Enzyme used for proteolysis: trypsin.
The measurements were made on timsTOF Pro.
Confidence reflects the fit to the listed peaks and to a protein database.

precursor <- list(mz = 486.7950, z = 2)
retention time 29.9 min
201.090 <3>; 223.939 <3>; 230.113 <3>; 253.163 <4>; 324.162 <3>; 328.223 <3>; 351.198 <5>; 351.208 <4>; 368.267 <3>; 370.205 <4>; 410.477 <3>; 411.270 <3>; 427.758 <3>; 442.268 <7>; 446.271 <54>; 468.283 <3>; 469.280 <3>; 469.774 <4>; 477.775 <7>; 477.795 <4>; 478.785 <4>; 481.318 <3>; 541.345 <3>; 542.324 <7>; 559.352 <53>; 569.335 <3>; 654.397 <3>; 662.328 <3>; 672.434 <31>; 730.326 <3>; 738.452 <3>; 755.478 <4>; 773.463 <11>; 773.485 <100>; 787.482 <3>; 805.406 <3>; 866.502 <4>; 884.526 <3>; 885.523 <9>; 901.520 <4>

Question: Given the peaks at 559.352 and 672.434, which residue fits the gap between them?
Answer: The residue matching the gap of 113.082 is leucine or isoleucine (L/I), residue mass 113.084.

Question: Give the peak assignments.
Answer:
| m/z | ion |
|---|---|
| 230.113 | internal QT |
| 328.223 | internal TLL |
| 442.268 | y8-H2O^2 |
| 446.271 | y4 |
| 477.795 | precursor-H2O^2 |
| 541.345 | y5-H2O |
| 542.324 | y5-NH3 |
| 559.352 | y5 |
| 672.434 | y6 |
| 755.478 | y7-H2O |
| 773.485 | y7 |
| 884.526 | y8-NH3 |

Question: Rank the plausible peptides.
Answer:
  AQTLLGTIR (prob. 0.99)